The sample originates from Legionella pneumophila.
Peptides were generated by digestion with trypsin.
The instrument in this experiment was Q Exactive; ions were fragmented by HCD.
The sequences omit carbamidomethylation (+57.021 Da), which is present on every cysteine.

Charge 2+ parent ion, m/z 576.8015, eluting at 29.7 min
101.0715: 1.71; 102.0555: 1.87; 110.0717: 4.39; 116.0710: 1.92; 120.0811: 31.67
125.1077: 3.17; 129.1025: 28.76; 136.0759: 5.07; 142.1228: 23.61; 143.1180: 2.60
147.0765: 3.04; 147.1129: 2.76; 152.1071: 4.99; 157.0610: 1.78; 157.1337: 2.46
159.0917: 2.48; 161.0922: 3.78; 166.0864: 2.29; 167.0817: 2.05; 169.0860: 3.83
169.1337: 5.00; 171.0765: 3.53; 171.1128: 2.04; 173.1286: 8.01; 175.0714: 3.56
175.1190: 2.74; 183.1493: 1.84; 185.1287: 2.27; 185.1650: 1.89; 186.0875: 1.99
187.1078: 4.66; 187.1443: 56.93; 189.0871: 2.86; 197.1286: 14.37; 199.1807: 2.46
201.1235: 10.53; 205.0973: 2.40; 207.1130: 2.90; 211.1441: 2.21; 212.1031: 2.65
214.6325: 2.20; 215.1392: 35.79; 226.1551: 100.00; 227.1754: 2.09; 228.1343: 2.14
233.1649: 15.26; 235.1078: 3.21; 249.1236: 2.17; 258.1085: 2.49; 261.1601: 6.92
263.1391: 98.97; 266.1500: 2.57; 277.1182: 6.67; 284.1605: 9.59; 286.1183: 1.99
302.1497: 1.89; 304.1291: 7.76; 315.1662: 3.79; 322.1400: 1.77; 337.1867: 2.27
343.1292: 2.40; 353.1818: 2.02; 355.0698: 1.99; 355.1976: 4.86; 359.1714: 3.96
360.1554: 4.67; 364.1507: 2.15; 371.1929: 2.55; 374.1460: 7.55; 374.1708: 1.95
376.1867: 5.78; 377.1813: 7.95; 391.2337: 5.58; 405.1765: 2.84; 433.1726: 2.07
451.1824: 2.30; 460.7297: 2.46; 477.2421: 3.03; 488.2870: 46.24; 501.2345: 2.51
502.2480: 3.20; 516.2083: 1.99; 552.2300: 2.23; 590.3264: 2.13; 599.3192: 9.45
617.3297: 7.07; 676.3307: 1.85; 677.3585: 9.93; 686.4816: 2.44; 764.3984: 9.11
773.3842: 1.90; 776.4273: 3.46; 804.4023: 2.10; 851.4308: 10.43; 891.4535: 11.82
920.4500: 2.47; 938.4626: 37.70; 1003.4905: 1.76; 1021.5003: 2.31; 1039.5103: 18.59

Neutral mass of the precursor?
From (m/z − 1.00728) × 2 we get 1151.588 Da.

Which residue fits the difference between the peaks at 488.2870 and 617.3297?
Here the gap is 129.0427, a match for glutamate (E) with its residue mass of 129.0426.

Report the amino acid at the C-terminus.
It is phenylalanine (F).

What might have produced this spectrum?
ITSSFEPKPF (99%)

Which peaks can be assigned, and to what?
102.0555  imm. E
120.0811  imm. F
147.0765  internal SS-CO
157.0610  internal SS-H2O
161.0922  internal TS-CO
166.0864  y1
171.0765  internal TS-H2O
175.0714  internal SS
187.1443  a2
189.0871  internal TS
197.1286  b2-H2O
207.1130  internal SF-CO
215.1392  b2
226.1551  internal PK
235.1078  internal SF
249.1236  internal FE-CO
263.1391  y2
277.1182  internal FE
284.1605  b3-H2O
304.1291  internal SSF-H2O
322.1400  internal SSF
337.1867  internal EPK-H2O
355.1976  internal EPK
364.1507  internal SFE
371.1929  b4-H2O
374.1708  internal FEP
391.2337  y3
451.1824  internal SSFE
460.7297  y8-H2O++
488.2870  y4
599.3192  y5-H2O
617.3297  y5
764.3984  y6
851.4308  y7
920.4500  y8-H2O
938.4626  y8
1021.5003  y9-H2O
1039.5103  y9

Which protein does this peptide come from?
Alpha-2-macroglobulin (NCTC12000_01797, A0A378K9B0), residues 799 to 808 (not unique: other genes encoding it, 3).